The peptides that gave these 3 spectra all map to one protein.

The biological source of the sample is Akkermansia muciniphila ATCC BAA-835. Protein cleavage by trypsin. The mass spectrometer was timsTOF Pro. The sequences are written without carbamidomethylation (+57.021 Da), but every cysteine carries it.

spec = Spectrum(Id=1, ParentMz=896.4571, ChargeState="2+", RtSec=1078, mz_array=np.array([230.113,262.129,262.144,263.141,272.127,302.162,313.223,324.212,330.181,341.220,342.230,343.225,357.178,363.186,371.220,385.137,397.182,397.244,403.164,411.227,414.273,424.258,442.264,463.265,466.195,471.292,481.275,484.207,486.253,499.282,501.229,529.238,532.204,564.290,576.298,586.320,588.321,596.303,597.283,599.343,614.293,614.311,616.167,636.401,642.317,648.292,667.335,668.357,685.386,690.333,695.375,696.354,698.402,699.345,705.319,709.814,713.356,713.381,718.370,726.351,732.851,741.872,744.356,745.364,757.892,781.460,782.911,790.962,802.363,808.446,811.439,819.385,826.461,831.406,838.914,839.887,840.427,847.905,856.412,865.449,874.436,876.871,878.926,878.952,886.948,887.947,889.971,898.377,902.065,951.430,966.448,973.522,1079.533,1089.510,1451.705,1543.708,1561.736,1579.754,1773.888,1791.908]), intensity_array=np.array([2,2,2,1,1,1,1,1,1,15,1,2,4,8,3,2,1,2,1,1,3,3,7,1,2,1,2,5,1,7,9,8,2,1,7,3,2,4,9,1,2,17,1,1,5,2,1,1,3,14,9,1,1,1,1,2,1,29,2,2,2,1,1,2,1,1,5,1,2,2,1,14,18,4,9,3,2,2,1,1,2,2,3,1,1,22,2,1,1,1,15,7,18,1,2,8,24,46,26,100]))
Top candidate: LVQTGDVLFENNVTDK
Est. probability: 99%
Peak assignments:
* 230.113 = int. QT
* 262.144 = y2
* 313.223 = a3
* 341.220 = b3
* 363.186 = y3
* 424.258 = b4-H2O
* 442.264 = b4
* 471.292 = a5
* 481.275 = b5-H2O
* 499.282 = b5
* 576.298 = y5
* 586.320 = a6
* 596.303 = b6-H2O
* 597.283 = b6-NH3
* 614.311 = b6
* 685.386 = a7
* 690.333 = y6
* 695.375 = b7-H2O
* 696.354 = b7-NH3
* 713.381 = b7
* 726.351 = y13 2+
* 802.363 = y7-NH3
* 808.446 = b8-H2O
* 819.385 = y7
* 826.461 = b8
* 831.406 = y15-NH3 2+
* 887.947 = p-NH3 2+
* 966.448 = y8
* 973.522 = b9
* 1079.533 = y9
* 1451.705 = y13
* 1561.736 = y14-H2O
* 1579.754 = y14
* 1791.908 = p

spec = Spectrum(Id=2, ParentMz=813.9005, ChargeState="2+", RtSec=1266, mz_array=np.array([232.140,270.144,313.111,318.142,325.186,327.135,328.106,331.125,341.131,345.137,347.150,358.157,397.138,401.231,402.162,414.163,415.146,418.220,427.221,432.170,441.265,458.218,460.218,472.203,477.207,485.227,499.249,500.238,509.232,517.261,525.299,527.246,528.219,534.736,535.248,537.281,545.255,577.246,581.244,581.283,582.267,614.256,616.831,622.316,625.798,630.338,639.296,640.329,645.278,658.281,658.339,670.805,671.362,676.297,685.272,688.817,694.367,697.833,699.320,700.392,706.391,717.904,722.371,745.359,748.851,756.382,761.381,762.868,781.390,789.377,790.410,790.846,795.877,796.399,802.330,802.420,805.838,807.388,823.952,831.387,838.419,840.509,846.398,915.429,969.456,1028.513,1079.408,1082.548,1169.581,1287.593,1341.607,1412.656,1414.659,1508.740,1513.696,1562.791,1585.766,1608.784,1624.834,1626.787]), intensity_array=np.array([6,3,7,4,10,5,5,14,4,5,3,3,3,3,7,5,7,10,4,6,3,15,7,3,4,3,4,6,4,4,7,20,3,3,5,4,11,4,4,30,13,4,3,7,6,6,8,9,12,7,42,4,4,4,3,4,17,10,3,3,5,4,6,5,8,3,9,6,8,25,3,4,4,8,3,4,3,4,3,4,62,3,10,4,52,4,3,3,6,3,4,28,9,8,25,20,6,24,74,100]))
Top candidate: ITQDSLMGSIYWGR
Est. probability: 99%
Peak assignments:
* 232.140 = y2
* 313.111 = int. QDS-H2O
* 325.186 = b3-H2O
* 331.125 = int. QDS
* 345.137 = int. TQD
* 418.220 = y3
* 432.170 = int. TQDS
* 458.218 = b4
* 485.227 = y8 2+
* 517.261 = a5
* 527.246 = b5-H2O
* 545.255 = b5
* 581.283 = y4
* 640.329 = b6-H2O
* 658.339 = b6
* 694.367 = y5
* 697.833 = y12-H2O 2+
* 748.851 = y13-NH3 2+
* 761.381 = a7
* 781.390 = y6
* 789.377 = b7
* 838.419 = y7
* 846.398 = b8
* 915.429 = b9-H2O
* 969.456 = y8
* 1028.513 = b10-H2O
* 1082.548 = y9
* 1169.581 = y10
* 1412.656 = y12
* 1513.696 = y13
* 1626.787 = p

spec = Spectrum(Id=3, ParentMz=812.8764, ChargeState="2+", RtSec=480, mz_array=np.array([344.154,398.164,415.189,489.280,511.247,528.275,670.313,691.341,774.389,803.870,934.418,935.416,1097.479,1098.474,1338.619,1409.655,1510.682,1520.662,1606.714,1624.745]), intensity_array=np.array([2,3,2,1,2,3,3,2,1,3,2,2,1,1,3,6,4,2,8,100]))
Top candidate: NTAGAIYCGNNEGKR
Est. probability: 99%
Peak assignments:
* 344.154 = b4
* 398.164 = b5-NH3
* 415.189 = b5
* 489.280 = y4
* 511.247 = b6-NH3
* 528.275 = b6
* 691.341 = b7
* 774.389 = y7
* 803.870 = p-H2O 2+
* 934.418 = y8
* 1097.479 = y9
* 1098.474 = y9 iso1
* 1338.619 = y12
* 1409.655 = y13
* 1510.682 = y14
* 1624.745 = p

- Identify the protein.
  Outer membrane autotransporter barrel domain protein (Amuc_1620, B2ULZ6).

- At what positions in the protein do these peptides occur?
  LVQTGDVLFENNVTDK (344-359), NTAGAIYCGNNEGKR (360-374), ITQDSLMGSIYWGR (843-856).

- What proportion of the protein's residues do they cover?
  Residue count: 45 covered of 1054 total (4%).